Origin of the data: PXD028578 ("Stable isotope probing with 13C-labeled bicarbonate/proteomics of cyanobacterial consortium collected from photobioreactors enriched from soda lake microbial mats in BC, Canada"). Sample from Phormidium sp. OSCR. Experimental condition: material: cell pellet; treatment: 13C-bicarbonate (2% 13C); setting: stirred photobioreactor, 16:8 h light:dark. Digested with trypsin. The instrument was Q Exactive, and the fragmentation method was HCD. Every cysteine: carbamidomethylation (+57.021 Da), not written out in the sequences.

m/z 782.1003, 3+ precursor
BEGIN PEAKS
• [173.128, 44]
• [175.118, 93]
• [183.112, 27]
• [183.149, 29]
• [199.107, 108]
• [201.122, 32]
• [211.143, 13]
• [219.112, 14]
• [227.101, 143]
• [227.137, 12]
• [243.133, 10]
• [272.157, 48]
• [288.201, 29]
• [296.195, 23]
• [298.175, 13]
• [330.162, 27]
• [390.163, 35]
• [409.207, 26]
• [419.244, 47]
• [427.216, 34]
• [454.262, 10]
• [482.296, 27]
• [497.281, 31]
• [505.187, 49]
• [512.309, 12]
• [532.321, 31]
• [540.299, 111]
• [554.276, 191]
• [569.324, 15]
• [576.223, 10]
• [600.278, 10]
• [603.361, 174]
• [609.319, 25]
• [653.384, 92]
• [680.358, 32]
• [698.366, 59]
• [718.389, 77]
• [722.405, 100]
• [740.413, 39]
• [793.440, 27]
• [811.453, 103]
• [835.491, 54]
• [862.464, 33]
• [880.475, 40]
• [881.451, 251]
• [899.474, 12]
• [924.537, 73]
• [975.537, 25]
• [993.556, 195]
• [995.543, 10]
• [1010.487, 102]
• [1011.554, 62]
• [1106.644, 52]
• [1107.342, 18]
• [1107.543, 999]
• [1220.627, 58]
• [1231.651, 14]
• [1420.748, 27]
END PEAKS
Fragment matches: -
What it could be: no confident match
Neutral mass: 2343.279 Da